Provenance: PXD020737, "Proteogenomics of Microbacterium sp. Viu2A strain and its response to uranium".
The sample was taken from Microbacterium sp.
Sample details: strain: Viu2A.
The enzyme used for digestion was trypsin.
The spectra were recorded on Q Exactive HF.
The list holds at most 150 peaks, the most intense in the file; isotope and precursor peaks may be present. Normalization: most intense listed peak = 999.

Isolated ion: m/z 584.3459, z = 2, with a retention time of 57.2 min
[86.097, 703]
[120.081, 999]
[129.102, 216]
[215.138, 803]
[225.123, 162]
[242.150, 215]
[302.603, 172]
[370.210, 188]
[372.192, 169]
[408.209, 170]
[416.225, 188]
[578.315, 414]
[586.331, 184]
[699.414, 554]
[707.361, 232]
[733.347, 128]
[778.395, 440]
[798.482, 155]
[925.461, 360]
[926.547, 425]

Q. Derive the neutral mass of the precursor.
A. The m/z less the proton mass (1.00728), all multiplied by 2, is 1166.677 Da.

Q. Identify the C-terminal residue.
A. R (arginine).

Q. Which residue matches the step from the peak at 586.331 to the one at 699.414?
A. The gap amounts to 113.083; the matching residue is leucine or isoleucine (L/I) at residue mass 113.084.

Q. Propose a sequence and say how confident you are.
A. IQQVLGISPGR - firm, 99%

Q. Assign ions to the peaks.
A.
m/z 86.10: immonium L/I
m/z 699.41: y7+
m/z 926.55: y9+
m/z 242.15: b2+
m/z 416.23: y4+
m/z 370.21: b3+
m/z 586.33: y6+
m/z 225.12: b2-NH3+
m/z 798.48: y8+
Looks chimeric with: ELFAEGISSSK, charge 2, m/z 584.30; its peaks: y4+ 408.21, y6+ 578.32, y7+ 707.36, y8+ 778.40, y9+ 925.46